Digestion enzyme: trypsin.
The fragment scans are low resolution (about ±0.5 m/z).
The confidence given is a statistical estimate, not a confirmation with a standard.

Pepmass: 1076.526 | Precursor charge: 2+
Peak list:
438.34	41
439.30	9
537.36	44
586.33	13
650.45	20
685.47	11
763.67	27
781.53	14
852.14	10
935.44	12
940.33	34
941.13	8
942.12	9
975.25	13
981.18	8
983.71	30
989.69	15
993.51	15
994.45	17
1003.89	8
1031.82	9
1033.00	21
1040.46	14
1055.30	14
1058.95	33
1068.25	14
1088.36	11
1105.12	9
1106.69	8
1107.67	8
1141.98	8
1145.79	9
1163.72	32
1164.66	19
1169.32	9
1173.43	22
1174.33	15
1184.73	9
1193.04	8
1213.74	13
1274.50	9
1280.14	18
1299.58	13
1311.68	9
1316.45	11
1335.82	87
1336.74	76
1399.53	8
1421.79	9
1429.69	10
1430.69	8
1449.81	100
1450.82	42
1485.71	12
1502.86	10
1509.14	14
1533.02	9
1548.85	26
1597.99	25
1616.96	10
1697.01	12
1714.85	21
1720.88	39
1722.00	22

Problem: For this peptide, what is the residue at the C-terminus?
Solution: K = lysine.

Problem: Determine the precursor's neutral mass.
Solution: 2151.037 Da [(m/z − 1.00728) × 2].

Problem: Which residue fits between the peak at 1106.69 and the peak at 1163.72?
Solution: Taking the difference yields 57.03, in agreement with glycine (G), residue mass 57.02.

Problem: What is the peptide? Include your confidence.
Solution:
- SVSSAGDVNGDGLDDLIVGAYK: 0.99

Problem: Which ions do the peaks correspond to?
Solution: y4 = 438.34 | y4 M+1 = 439.30 | y5 = 537.36 | b7-H2O = 586.33 | y6 = 650.45 | b8-H2O = 685.47 | y7 = 763.67 | y17-H2O++ = 852.14 | y19++ = 940.33 | y20++ = 983.71 | y9 = 993.51 | y21++ = 1033.00 | y10 = 1106.69 | y11 = 1163.72 | y11 M+1 = 1164.66 | b14 = 1274.50 | y13 = 1335.82 | y13 M+1 = 1336.74 | y14 = 1449.81 | y14 M+1 = 1450.82 | b16-NH3 = 1485.71 | b16 = 1502.86 | y15 = 1548.85 | b18 = 1714.85 | y17 = 1720.88 | y17 M+1 = 1722.00

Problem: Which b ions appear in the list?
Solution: b14, b16 and b18.